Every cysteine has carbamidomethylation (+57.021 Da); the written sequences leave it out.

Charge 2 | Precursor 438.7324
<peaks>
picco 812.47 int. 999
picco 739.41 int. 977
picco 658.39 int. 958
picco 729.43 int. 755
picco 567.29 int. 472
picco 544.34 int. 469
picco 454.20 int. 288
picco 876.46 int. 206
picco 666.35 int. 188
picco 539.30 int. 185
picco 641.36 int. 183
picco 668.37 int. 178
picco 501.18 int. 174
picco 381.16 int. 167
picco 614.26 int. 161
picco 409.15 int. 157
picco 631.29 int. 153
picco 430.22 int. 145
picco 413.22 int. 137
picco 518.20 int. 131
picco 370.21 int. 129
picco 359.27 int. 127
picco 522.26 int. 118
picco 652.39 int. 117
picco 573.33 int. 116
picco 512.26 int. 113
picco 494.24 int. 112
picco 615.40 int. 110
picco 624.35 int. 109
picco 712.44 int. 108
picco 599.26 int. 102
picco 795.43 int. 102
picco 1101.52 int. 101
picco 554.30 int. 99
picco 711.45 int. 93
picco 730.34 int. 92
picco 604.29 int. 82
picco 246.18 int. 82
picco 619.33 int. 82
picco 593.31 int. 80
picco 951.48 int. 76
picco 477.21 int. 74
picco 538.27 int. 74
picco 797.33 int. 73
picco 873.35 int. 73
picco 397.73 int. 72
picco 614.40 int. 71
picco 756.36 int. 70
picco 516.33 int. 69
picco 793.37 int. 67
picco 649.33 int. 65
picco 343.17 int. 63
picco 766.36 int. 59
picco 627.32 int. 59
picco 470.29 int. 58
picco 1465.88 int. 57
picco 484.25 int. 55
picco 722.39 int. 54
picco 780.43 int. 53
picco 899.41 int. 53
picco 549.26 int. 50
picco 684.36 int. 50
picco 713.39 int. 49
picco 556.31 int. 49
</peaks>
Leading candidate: M(ox)ANGQLVK
Chance of being right: 99%
Modifications: oxidation on M1
Error: -3.7 ppm
Cleavages seen: 5 of 7
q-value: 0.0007
Observed mass: 875.450 Da
Specificity: one end was not made by the enzyme
Order not fixed by the main ion series: G4-Q5, V7-K8
Ions assigned: 658.39 (y6); 729.43 (y7); 567.29 (b6-CH4SO); 544.34 (y5); 454.20 (b5-CH4SO); 876.46 (precursor); 666.35 (b7-CH4SO); 641.36 (y6-NH3); 501.18 (b5-NH3); 614.26 (b6-NH3); 631.29 (b6); 430.22 (precursor-NH3++); 413.22 (int NGQL); 518.20 (b5); 359.27 (y3); 246.18 (y2); 470.29 (y4-NH3)

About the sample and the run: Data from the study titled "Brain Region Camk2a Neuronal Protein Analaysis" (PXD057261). The biological source of the sample is Mus musculus. Protease used: trypsin. Analysis was carried out on timsTOF Pro.